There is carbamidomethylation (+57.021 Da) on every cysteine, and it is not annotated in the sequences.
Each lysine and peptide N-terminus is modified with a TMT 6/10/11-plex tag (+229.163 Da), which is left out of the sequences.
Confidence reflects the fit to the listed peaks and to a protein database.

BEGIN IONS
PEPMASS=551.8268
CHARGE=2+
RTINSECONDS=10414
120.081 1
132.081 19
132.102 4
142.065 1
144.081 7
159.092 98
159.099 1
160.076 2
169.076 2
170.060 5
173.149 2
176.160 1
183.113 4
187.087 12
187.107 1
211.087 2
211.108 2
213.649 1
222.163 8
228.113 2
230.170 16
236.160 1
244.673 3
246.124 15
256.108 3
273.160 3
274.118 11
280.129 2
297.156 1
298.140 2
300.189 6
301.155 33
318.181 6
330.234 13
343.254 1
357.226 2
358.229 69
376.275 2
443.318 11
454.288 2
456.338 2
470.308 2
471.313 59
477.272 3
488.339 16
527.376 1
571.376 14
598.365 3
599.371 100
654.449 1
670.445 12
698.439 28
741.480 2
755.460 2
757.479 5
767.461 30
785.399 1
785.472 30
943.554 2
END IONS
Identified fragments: 132.102 y1 | 159.092 W immonium | 187.107 internal VS | 230.170 cleaved tag | 246.124 internal SW-CO | 256.108 internal SW-H2O | 274.118 internal SW | 318.181 y2 | 330.234 a1 | 358.229 b1 | 443.318 a2 | 454.288 b2-NH3 | 471.313 b2 | 571.376 a3 | 599.371 b3 | 670.445 a4 | 698.439 b4 | 757.479 a5 | 767.461 b5-H2O | 785.472 b5
Peptide candidates:
- QIQVSWL, almost certain, 99%
Calculated mass: 1101.6385 Da
Precursor error: +0.5 ppm
Intensity explained: 76%
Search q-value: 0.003
Protein: Immunoglobulin heavy constant mu (IGHM, P01871)
Taxon: Homo sapiens
Neutral mass: 1101.639 Da
Peptide ends: one end was not made by the enzyme
Order taken from the database: none

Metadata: This sample is of Homo sapiens origin. The sample: material: lung tissue; clinical group: never-smoker lung adenocarcinoma without EGFR or ALK alteration; extract: tryptic peptides, high-pH reversed-phase fraction, global proteome; fraction: 11. Protein digestion was performed with trypsin. Spectra from Q Exactive, fragmentation method HCD.